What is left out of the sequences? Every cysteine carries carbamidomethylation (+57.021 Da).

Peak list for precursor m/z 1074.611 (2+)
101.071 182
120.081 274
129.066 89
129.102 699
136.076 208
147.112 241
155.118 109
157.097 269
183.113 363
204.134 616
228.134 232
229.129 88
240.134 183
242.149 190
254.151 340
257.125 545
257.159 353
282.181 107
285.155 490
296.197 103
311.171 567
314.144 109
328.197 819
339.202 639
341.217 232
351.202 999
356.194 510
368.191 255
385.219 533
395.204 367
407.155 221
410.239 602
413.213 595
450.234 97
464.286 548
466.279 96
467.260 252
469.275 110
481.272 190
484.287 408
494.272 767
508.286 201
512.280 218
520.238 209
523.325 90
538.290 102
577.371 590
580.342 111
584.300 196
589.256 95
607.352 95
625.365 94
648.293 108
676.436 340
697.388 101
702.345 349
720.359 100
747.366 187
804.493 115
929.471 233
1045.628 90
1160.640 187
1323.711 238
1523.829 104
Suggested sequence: GVAGAGVLSIYDQLQVLLFGK (confidence 99%)
Formula: C100H162N24O28 | Calculated monoisotopic mass: 2147.1990 Da | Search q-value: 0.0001 | From protein: ADP,ATP carrier protein (aac, P02723) | Protein positions: 286-306 | Organism: Neurospora crassa | Stretches of unproven order: G1-V2, S9-I10, Y11-D12, Q13-L14
Ions assigned:
ion	m/z
y1 +K	147.112
y2 +G	204.134
y3 +F	351.202
y4 +L	464.286
y5 +L	577.371
y6 +V	676.436
y7 +Q	804.493
y9 +QL	1045.628
y11 +YD	1323.711
y13 +SI	1523.829
b2 +GV	157.097
b3 +A	228.134
b4 +G	285.155
b5 +A	356.194
b6 +G	413.213
b7 +V	512.280
b8 +L	625.365
b6-H2O	395.204
b7-H2O	494.272
b8-H2O	607.352
a2	129.102
a4	257.159
a5	328.197
a6	385.219
a7	484.287
int AG	129.066
int QL	242.149
int AGAG	257.125
int LQV	341.217
int YDQ	407.155
int QLQV	469.275
int IYDQ	520.238
immonium Q	101.071
immonium F	120.081
immonium Y	136.076

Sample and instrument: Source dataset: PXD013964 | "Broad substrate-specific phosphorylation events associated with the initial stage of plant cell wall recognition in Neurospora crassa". The sample was prepared from Neurospora crassa. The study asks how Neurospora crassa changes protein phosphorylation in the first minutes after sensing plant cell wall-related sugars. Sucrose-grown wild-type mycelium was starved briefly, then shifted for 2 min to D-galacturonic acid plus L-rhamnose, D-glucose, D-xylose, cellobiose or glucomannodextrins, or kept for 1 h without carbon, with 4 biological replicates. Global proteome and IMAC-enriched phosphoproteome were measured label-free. Sample conditions: strain: FGSC 2489; genotype: wild type; medium: Vogel's salts, pre-grown on 2% sucrose; treatment: glucomannodextrins; dose: 2 mM; time: 2 minute. Proteins were proteolysed with trypsin. The instrument in this experiment was Q Exactive.